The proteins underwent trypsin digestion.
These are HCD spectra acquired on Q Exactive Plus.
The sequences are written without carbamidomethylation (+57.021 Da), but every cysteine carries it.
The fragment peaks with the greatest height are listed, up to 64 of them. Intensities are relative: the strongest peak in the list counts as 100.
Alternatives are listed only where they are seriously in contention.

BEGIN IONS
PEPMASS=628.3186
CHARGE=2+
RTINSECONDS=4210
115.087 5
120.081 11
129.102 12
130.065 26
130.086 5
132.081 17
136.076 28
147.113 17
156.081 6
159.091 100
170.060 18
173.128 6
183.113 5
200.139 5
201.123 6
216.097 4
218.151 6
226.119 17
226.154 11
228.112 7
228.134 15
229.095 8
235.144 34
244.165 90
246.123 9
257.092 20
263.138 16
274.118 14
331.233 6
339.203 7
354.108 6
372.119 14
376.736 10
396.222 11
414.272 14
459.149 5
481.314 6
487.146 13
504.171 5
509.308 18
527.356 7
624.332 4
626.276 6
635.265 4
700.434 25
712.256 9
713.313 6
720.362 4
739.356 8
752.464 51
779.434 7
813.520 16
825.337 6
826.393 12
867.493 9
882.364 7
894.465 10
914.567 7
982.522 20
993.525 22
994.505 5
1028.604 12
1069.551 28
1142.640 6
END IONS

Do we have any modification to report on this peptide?
No, nothing to report.

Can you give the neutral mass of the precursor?
The expression (m/z − 1.00728) × 2 evaluates to 1254.623 Da.

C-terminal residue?
Lysine (K).

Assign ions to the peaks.
147.113 -> y1; 244.165 -> y2; 414.272 -> y4; 527.356 -> y5; 752.464 -> y7; 376.736 -> y7++; 867.493 -> y8; 982.522 -> y9; 1069.551 -> y10; 274.118 -> b2; 504.171 -> b4; 129.102 -> y1-H2O; 130.086 -> y1-NH3; 226.154 -> y2-H2O; 712.256 -> b6-NH3; 825.337 -> b7-NH3; 882.364 -> b8-NH3; 246.123 -> a2; 226.119 -> internal PQ; 339.203 -> internal PQL; 396.222 -> internal PQLG; 509.308 -> internal PQLGI; 159.091 -> immonium W

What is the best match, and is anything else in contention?
WSDDPQLGIPK
Confidence in the match: secure, 99%
Apparently also in the isolation window: INNTLGQALLAK/2 at m/z 628.37, with 218.151 -> y2; 228.134 -> b2; 331.233 -> y3; 700.434 -> y7; 813.520 -> y8; 914.567 -> y9; 1028.604 -> y10